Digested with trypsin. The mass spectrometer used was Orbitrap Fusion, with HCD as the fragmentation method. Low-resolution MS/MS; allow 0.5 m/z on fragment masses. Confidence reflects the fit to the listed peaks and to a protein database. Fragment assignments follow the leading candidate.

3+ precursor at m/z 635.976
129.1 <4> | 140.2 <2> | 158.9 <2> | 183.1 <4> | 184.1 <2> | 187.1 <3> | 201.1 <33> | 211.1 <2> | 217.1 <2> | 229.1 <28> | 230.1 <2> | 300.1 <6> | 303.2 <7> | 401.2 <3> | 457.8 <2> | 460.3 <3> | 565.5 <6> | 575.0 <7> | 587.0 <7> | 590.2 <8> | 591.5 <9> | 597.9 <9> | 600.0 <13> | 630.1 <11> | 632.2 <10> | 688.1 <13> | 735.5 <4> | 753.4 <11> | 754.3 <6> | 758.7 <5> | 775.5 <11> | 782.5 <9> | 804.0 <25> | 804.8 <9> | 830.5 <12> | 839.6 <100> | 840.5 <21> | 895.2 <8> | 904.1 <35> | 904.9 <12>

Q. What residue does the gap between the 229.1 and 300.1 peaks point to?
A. The match is alanine (A): gap 71.0, residue mass 71.0.

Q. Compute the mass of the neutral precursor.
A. 1904.906 Da, from (m/z − 1.00728) × 3.

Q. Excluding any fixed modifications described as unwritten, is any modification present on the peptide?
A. No modification to report.

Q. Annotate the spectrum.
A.
| m/z | ion |
|---|---|
| 129.1 | y1-H2O |
| 158.9 | immonium W |
| 201.1 | a2 |
| 211.1 | b2-H2O |
| 229.1 | b2 |
| 300.1 | b3 |
| 303.2 | y2 |
| 688.1 | y10^2+ |
| 753.4 | y11^2+ |
| 804.0 | y12^2+ |
| 830.5 | y13-H2O^2+ |
| 839.6 | y13^2+ |
| 895.2 | y14-H2O^2+ |
| 904.1 | y14^2+ |

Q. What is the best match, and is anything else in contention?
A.
1) VEATMVEQREEWDRK (prob. 0.99)